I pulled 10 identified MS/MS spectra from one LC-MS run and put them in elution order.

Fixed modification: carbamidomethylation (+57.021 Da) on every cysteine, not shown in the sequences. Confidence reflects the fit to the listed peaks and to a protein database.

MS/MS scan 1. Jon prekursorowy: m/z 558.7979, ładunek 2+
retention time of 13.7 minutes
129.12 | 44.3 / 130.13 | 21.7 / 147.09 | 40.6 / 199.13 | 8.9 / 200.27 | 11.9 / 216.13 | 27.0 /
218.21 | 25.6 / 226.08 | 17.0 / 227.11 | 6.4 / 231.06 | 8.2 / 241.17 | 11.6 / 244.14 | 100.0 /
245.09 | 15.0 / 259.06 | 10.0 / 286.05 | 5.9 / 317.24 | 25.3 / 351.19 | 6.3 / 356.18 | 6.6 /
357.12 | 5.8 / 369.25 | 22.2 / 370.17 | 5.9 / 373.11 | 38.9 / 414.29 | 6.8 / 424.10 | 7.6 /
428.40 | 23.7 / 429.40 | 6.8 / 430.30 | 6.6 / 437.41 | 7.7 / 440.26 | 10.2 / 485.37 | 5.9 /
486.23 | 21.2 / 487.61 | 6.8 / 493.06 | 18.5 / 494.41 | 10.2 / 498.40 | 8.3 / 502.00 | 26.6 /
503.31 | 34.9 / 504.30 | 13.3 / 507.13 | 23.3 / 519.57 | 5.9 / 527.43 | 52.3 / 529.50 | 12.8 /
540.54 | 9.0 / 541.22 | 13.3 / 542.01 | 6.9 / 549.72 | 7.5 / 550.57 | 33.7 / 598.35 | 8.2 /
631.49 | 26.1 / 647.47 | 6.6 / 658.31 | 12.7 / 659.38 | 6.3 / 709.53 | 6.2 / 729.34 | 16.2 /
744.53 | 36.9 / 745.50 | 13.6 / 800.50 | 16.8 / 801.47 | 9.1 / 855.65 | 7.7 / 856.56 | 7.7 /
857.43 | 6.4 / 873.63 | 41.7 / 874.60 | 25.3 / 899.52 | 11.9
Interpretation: NEELKADVAK, 99%
Mods: none
Explained intensity: 59%
Organism: Exaiptasia diaphana
Precursor neutral mass: 1115.581 Da
Fragment ions: y1 at 147.09 | y2 at 218.21 | y3 at 317.24 | y5 at 503.31 | y6 at 631.49 | y7 at 744.53 | y8 at 873.63 | y8++ at 437.41 | y9++ at 502.00 | b2 at 244.14 | b3 at 373.11 | b4 at 486.23 | b7 at 800.50 | b8 at 899.52 | y1-H2O at 129.12 | y2-H2O at 200.27 | y4-H2O at 414.29 | y5-H2O at 485.37 | y8-H2O at 855.65 | y8-NH3 at 856.56 | b2-H2O at 226.08 | b3-NH3 at 356.18 | a2 at 216.13 | y5 iso1 at 504.30 | y7 iso1 at 745.50 | b7 iso1 at 801.47 | y8 iso1 at 874.60

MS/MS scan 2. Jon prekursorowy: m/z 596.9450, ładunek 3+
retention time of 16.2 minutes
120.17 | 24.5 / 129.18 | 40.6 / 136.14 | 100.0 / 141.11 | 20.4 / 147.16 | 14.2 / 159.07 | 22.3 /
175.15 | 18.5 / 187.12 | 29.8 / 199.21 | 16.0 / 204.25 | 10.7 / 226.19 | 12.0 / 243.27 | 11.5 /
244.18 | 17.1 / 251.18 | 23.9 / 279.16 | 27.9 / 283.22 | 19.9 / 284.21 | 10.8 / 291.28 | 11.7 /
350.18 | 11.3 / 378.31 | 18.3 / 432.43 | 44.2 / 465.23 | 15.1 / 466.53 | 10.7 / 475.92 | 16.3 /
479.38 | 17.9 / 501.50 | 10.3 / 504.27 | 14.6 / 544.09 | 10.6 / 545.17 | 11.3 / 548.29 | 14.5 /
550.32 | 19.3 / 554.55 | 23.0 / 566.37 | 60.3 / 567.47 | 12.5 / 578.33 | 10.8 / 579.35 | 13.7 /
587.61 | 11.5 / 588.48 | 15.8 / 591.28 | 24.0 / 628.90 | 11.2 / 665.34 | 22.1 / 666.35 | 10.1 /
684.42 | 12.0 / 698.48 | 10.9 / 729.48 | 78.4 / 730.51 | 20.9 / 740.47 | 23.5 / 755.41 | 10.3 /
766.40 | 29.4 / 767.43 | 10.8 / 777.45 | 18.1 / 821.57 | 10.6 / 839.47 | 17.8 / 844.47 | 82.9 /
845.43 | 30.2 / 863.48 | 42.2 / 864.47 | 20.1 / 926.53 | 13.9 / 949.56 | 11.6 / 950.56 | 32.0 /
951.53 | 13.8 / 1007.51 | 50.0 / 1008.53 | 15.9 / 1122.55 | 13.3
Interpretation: FYDKGEVSPTDCSKR, 99%
Mods: only the fixed ones
Explained intensity: 35%
Organism: Exaiptasia diaphana
Precursor neutral mass: 1787.813 Da
Fragment ions: y1 at 175.15 | y4 at 550.32 | y5 at 665.34 | y6 at 766.40 | y7 at 863.48 | y7++ at 432.43 | y8 at 950.56 | y8++ at 475.92 | y14++ at 821.57 | y14+++ at 548.29 | b7 at 839.47 | b8 at 926.53 | a2 at 283.22 | precursor-H2O+++ at 591.28 | imm(F) at 120.17 | imm(Y) at 136.14 | y5 iso1 at 666.35 | y6 iso1 at 767.43 | y7 iso1 at 864.47 | y8 iso1 at 951.53

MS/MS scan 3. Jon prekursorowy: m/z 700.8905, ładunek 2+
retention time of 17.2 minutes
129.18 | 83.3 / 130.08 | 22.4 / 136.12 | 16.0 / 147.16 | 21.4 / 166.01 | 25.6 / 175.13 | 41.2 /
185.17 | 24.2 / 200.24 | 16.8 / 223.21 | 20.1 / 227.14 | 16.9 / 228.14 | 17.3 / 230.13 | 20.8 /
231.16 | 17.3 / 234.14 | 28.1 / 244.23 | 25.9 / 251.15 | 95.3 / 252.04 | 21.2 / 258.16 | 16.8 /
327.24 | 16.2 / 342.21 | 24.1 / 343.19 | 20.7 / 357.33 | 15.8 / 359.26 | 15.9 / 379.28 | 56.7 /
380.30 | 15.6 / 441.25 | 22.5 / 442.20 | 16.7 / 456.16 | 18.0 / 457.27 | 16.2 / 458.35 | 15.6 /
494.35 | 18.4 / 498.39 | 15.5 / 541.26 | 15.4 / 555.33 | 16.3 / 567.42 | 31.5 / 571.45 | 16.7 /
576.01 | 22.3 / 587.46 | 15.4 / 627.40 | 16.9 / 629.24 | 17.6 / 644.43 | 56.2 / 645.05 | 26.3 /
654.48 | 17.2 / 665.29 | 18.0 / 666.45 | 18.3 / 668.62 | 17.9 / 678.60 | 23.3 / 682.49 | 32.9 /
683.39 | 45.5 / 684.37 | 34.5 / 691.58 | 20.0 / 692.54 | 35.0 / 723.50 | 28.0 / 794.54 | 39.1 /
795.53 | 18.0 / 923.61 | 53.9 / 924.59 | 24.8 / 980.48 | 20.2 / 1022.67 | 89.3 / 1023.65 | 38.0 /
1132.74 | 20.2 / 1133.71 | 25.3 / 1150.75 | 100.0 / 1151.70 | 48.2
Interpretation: LHQVEAGHVAALR, 98%
Mods: none
Explained intensity: 45%
Precursor neutral mass: 1399.766 Da
Fragment ions: y1 at 175.13 | y3 at 359.26 | y6 at 666.45 | y7 at 723.50 | y8 at 794.54 | y9 at 923.61 | y10 at 1022.67 | y11 at 1150.75 | y11++ at 576.01 | y12++ at 644.43 | b2 at 251.15 | b3 at 379.28 | y11-H2O at 1132.74 | y11-NH3 at 1133.71 | a2 at 223.21 | b3 iso1 at 380.30 | y8 iso1 at 795.53 | y9 iso1 at 924.59 | y10 iso1 at 1023.65 | y11 iso1 at 1151.70

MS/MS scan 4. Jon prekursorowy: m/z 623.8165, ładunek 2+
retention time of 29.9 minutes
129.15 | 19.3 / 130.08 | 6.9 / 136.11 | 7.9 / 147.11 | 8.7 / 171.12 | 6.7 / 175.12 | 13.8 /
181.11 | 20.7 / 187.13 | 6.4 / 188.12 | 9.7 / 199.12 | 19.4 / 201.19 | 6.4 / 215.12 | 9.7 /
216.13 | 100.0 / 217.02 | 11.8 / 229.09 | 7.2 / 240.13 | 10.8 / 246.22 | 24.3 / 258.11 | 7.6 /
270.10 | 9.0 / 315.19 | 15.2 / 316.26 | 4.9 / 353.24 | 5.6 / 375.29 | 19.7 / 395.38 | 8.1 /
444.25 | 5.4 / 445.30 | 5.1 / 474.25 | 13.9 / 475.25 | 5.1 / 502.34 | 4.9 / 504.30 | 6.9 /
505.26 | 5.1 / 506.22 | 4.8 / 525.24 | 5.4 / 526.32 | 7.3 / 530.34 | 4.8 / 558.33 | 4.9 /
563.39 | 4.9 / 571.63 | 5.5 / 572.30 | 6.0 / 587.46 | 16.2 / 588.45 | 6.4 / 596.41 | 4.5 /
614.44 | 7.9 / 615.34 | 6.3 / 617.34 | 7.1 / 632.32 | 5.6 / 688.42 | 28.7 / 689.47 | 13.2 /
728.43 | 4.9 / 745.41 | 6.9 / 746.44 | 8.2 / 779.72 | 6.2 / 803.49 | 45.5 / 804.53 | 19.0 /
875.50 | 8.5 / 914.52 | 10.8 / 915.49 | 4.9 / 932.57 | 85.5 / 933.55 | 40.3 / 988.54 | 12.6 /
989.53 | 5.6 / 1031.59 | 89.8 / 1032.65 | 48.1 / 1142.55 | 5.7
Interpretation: SQVEDTLVEAR, 99%
Mods: none
Explained intensity: 69%
Organism: Exaiptasia diaphana
Precursor neutral mass: 1245.618 Da
Fragment ions: y1 at 175.12 | y2 at 246.22 | y3 at 375.29 | y4 at 474.25 | y5 at 587.46 | y6 at 688.42 | y7 at 803.49 | y8 at 932.57 | y9 at 1031.59 | b2 at 216.13 | b3 at 315.19 | b4 at 444.25 | y2-NH3 at 229.09 | y8-H2O at 914.52 | y10-NH3 at 1142.55 | b2-NH3 at 199.12 | a2 at 188.12 | a6 at 632.32 | a7 at 745.41 | y4 iso1 at 475.25 | y5 iso1 at 588.45 | y6 iso1 at 689.47 | y7 iso1 at 804.53 | y8 iso1 at 933.55 | y9 iso1 at 1032.65

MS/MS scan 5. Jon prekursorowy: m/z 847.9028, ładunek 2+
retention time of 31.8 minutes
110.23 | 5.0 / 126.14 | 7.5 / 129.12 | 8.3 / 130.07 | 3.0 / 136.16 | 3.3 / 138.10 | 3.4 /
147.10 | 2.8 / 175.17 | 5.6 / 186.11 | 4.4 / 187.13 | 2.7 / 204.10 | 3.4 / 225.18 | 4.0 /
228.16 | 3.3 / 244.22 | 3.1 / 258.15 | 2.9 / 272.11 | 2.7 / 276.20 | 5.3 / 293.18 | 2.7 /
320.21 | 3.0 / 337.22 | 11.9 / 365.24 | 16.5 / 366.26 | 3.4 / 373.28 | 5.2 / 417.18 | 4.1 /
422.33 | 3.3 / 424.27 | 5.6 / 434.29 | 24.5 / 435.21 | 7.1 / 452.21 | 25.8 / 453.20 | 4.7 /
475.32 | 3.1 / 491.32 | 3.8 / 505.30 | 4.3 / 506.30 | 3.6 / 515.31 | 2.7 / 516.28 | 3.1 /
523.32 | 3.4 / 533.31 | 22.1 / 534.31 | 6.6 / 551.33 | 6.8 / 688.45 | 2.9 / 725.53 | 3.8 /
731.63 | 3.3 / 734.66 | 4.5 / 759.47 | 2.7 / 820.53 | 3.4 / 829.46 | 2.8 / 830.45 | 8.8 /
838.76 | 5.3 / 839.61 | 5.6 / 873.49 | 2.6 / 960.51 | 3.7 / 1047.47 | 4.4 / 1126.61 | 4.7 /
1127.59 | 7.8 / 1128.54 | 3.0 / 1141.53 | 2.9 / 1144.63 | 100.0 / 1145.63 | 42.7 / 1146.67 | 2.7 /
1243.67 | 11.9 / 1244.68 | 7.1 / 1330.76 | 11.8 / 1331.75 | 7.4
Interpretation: [+42.0106]-ANHSVPSSNAGGVWNR, 99%
Mods: acetylation on the N-terminus
Explained intensity: 70%
Organism: Exaiptasia diaphana
Precursor neutral mass: 1693.791 Da
Fragment ions: y1 at 175.17 | y3 at 475.32 | y6 at 688.45 | y7 at 759.47 | y8 at 873.49 | y9 at 960.51 | y11 at 1144.63 | y12 at 1243.67 | y13 at 1330.76 | b2 at 228.16 | b3 at 365.24 | b4 at 452.21 | b5 at 551.33 | y2-NH3 at 272.11 | y11-H2O at 1126.61 | y11-NH3 at 1127.59 | b4-H2O at 434.29 | b5-H2O at 533.31 | a3 at 337.22 | a4 at 424.27 | a5 at 523.32 | imm(H) at 110.23 | b3 iso1 at 366.26 | b4 iso1 at 453.20 | y11-NH3 iso1 at 1128.54 | y11 iso1 at 1145.63 | y12 iso1 at 1244.68 | y13 iso1 at 1331.75

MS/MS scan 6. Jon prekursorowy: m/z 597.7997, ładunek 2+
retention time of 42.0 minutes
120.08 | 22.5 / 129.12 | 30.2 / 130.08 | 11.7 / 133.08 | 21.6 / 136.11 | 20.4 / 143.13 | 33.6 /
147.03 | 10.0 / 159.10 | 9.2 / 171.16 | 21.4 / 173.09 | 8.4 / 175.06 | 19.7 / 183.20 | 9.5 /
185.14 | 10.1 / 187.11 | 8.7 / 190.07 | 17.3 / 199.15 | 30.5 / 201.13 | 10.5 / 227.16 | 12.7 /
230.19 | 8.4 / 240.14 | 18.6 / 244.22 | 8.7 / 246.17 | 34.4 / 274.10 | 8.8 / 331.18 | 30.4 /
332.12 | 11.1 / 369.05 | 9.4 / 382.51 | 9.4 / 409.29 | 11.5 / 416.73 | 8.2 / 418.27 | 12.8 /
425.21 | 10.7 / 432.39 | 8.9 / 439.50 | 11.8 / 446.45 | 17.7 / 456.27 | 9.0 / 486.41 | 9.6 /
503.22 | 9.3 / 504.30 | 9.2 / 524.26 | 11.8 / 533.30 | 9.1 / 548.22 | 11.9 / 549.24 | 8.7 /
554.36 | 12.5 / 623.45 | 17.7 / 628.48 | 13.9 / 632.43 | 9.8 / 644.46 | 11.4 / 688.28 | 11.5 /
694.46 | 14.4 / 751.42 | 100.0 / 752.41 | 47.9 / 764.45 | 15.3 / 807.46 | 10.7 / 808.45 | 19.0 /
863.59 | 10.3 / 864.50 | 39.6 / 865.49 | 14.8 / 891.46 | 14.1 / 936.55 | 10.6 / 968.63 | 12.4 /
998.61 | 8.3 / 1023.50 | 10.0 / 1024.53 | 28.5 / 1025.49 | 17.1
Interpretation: AVCIGAVDSFR, 99%
Mods: only the fixed ones
Explained intensity: 42%
Organism: Exaiptasia diaphana
Precursor neutral mass: 1193.585 Da
Fragment ions: y1 at 175.06 | y3 at 409.29 | y4 at 524.26 | y5 at 623.45 | y6 at 694.46 | y7 at 751.42 | y8 at 864.50 | y9 at 1024.53 | b2 at 171.16 | b3 at 331.18 | b6-H2O at 554.36 | a2 at 143.13 | imm(F) at 120.08 | y7 iso1 at 752.41 | y8 iso1 at 865.49 | y9 iso1 at 1025.49

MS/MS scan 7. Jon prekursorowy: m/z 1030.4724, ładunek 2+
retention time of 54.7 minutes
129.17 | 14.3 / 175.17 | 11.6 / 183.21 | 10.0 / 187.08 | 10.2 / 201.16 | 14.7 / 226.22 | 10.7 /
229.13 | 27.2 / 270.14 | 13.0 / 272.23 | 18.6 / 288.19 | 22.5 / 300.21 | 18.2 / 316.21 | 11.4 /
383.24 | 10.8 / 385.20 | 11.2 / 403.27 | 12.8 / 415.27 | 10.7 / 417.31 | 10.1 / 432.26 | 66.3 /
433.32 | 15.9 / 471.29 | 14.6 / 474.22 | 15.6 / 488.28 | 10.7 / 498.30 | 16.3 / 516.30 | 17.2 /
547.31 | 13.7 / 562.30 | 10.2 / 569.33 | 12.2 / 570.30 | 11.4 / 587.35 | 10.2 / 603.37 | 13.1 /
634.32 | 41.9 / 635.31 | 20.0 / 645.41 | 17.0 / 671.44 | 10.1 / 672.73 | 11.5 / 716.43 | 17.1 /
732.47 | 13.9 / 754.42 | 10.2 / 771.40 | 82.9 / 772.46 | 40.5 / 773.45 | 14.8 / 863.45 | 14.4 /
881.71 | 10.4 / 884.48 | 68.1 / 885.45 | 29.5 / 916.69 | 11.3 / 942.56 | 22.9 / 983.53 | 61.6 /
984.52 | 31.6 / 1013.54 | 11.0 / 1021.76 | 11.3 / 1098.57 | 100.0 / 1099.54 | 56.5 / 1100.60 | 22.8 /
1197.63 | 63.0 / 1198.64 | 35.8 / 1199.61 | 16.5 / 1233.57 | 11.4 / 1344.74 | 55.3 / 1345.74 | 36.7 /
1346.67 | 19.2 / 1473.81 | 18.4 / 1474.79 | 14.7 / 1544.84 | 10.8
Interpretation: LDATDAEFVDVIHSDCPR, 99%
Mods: only the fixed ones
Explained intensity: 75%
Precursor neutral mass: 2058.930 Da
Fragment ions: y1 at 175.17 | y3 at 432.26 | y4 at 547.31 | y5 at 634.32 | y6 at 771.40 | y7 at 884.48 | y8 at 983.53 | y9 at 1098.57 | y10 at 1197.63 | y11 at 1344.74 | y12 at 1473.81 | y13 at 1544.84 | y16++ at 916.69 | b2 at 229.13 | b3 at 300.21 | b5 at 516.30 | b6 at 587.35 | b7 at 716.43 | b8 at 863.45 | y3-NH3 at 415.27 | y6-NH3 at 754.42 | b4-H2O at 383.24 | b5-H2O at 498.30 | b6-H2O at 569.33 | a2 at 201.16 | a5 at 488.28 | y2 or a3 at 272.23 | precursor-H2O++ at 1021.76 | y3 iso1 at 433.32 | y5 iso1 at 635.31 | y6 iso1 at 772.46 | y7 iso1 at 885.45 | y8 iso1 at 984.52 | y9 iso1 at 1099.54 | y10 iso1 at 1198.64 | y11 iso1 at 1345.74 | y12 iso1 at 1474.79

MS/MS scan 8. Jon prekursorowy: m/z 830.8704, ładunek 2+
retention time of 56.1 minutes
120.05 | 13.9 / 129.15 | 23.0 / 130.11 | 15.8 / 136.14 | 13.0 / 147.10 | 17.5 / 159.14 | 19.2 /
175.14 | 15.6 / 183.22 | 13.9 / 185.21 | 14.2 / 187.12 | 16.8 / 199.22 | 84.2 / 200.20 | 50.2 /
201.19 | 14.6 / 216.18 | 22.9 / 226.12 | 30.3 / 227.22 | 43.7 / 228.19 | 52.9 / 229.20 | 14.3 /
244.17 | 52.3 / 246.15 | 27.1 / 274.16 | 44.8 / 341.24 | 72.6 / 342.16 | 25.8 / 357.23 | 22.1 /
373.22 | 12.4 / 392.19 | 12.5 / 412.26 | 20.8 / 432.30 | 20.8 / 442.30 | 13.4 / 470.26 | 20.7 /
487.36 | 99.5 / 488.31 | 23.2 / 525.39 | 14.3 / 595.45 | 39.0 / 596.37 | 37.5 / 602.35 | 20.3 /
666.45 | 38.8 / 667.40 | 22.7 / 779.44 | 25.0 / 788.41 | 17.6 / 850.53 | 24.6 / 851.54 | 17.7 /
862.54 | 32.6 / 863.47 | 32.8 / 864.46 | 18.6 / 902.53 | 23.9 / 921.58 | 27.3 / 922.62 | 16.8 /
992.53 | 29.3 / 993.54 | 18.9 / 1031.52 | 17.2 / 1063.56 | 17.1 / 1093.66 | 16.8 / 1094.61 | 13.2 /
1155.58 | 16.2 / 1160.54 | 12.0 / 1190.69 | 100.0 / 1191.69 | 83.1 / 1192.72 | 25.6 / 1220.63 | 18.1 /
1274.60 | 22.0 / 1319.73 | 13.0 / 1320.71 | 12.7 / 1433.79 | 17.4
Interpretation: SWLNEENWDPASGR, 99%
Mods: none
Explained intensity: 21%
Precursor neutral mass: 1659.726 Da
Fragment ions: y1 at 175.14 | y5 at 487.36 | y6 at 602.35 | y7 at 788.41 | y8 at 902.53 | y9 at 1031.52 | y10 at 1160.54 | y11 at 1274.60 | b2 at 274.16 | y4-NH3 at 373.22 | y5-NH3 at 470.26 | a2 at 246.15 | imm(W) at 159.14 | y5 iso1 at 488.31

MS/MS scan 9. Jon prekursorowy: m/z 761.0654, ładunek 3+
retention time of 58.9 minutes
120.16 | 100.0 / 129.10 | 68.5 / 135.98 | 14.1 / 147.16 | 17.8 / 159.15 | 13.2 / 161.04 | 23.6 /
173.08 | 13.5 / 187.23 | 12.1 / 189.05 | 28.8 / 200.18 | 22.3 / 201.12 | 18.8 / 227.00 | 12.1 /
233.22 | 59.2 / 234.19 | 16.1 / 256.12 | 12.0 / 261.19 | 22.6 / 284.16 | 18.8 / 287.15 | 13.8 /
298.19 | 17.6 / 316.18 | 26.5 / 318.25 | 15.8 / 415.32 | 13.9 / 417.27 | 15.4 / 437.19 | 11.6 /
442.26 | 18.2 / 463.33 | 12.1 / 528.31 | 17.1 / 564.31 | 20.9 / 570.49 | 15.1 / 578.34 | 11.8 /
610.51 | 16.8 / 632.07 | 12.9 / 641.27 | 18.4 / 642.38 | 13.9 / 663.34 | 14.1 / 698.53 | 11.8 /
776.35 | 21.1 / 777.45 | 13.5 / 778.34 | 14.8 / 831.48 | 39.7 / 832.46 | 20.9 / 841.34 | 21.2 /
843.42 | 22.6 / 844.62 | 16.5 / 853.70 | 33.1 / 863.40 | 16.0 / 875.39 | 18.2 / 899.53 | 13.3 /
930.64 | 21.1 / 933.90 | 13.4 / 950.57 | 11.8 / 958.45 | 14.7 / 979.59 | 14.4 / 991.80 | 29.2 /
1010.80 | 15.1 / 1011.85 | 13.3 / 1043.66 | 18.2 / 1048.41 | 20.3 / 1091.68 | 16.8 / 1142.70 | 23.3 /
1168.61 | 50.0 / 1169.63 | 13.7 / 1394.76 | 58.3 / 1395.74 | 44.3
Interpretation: FLDSLPDDHVVLVATQNVNGK, 99%
Mods: none
Explained intensity: 35%
Organism: Exaiptasia diaphana
Precursor neutral mass: 2280.174 Da
Fragment ions: y1 at 147.16 | y3 at 318.25 | y4 at 417.27 | y8 at 831.48 | y9 at 930.64 | y10 at 1043.66 | y11 at 1142.70 | y16++ at 853.70 | b2 at 261.19 | b4 at 463.33 | b10++ at 570.49 | y1-H2O at 129.10 | y2-NH3 at 187.23 | a2 at 233.22 | imm(F) at 120.16 | y8 iso1 at 832.46

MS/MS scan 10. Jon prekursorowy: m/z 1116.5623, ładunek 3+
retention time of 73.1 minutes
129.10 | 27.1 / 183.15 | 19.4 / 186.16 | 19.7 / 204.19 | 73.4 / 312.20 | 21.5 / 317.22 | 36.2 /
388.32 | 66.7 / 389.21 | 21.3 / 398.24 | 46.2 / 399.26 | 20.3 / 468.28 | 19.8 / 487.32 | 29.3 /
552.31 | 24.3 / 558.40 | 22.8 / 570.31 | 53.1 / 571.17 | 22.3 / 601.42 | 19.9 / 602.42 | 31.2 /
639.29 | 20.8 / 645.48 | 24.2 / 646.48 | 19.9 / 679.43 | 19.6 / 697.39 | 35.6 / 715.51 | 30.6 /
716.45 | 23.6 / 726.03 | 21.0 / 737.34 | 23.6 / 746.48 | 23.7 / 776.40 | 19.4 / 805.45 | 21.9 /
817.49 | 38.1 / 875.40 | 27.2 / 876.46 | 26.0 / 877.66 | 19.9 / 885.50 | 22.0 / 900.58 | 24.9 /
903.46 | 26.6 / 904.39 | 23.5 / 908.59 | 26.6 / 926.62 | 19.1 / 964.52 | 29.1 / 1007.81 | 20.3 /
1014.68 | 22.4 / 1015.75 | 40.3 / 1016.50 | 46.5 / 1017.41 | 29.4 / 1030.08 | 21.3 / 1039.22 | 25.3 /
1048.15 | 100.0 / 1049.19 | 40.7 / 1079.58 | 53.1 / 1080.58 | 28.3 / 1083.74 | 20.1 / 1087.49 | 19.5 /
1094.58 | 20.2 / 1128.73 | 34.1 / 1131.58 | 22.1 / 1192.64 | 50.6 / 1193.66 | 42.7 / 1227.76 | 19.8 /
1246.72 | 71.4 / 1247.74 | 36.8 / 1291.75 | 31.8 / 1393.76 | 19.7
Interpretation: EVTLGTNPISVAAPGQDGDSFVLDM[+15.9949]ATSAVALGK, 90%
Mods: oxidation on M25
Explained intensity: 47%
Organism: Exaiptasia diaphana
Precursor neutral mass: 3346.665 Da
Fragment ions: y2 at 204.19 | y3 at 317.22 | y4 at 388.32 | y5 at 487.32 | y6 at 558.40 | y7 at 645.48 | y8 at 746.48 | y9 at 817.49 | y10 at 964.52 | y11 at 1079.58 | y12 at 1192.64 | y13 at 1291.75 | y21++ at 1048.15 | y22++ at 1083.74 | b6 at 601.42 | b7 at 715.51 | y1-H2O at 129.10 | y2-H2O at 186.16 | y21-H2O++ at 1039.22 | b3-H2O at 312.20 | b7-H2O at 697.39 | b9-NH3 at 908.59 | b11-NH3 at 1094.58 | y4 iso1 at 389.21 | y11 iso1 at 1080.58 | y12 iso1 at 1193.66

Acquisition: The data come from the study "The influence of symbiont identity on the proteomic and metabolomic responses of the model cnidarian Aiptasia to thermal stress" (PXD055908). The sample is from Exaiptasia diaphana. The study asks how the identity of the dinoflagellate symbiont (native Breviolum minutum versus non-native Symbiodinium microadriaticum or Durusdinium trenchii) shapes the host proteome and metabolome response of the anemone Aiptasia to heat stress. Inoculated anemones were kept at control temperature or ramped to 32 °C, with 5 replicate jars per symbiont and temperature, and the host fraction was analysed. Host fraction separated from symbionts by centrifugation, freeze-dried; proteins from metabolite-extraction pellet by filter-aided prep (SDC, reduction, alkylation, trypsin), C18 desalting; nanoLC C18 gradient, Orbitrap Fusion Lumos DDA top-20 HCD, ion-trap MS2. The sample: material: host tissue fraction (symbionts removed). Cleaved with trypsin. Instrument: Orbitrap Fusion Lumos (fragmentation by HCD). Fragment tolerance: 0.5 m/z.